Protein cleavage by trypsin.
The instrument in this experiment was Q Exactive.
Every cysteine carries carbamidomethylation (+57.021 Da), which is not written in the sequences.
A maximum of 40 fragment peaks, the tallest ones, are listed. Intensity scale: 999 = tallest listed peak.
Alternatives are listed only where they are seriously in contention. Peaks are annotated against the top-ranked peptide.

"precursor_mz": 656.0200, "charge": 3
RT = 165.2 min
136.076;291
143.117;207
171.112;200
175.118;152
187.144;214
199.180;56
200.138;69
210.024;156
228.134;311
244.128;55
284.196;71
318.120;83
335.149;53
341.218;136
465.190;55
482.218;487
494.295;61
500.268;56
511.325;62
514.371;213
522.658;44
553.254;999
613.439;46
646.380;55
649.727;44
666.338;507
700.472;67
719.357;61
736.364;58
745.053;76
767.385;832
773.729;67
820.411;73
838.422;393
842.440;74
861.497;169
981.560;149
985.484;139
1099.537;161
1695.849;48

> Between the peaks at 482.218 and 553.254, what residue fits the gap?
The step is 71.036; alanine (A) has residue mass 71.037 and matches it.

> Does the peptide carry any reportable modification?
None.

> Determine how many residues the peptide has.
Its length is 17 residues.

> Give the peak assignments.
mz,ion
175.118,y1 +R
335.149,y2 +C
482.218,y3 +F
553.254,y4 +A
666.338,y5 +L
767.385,y6 +T
838.422,y7 +A
985.484,y8 +F
1099.537,y9 +N
171.112,b2 +GL
284.196,b3 +L
511.325,b5 +NL
318.120,y2-17
465.190,y3-17
820.411,y7-18
494.295,b5-17
143.117,a2
200.138,int(LN-28)
228.134,int(LN)
244.128,int(DK)
341.218,int(LLN)

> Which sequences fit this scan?
  GLLNLIDKNFATLAFCR (confidence 0.90)

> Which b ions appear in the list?
b2, b3 and b5.

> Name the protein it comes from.
Methionine aminopeptidase 2 (map-2, H1UBK1), residues 391 to 407; it is shared, with other genes numbering 1.

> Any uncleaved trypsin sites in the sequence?
1: after K8.

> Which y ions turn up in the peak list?
y1, y2, y3, y4, y5, y6, y7, y8 and y9.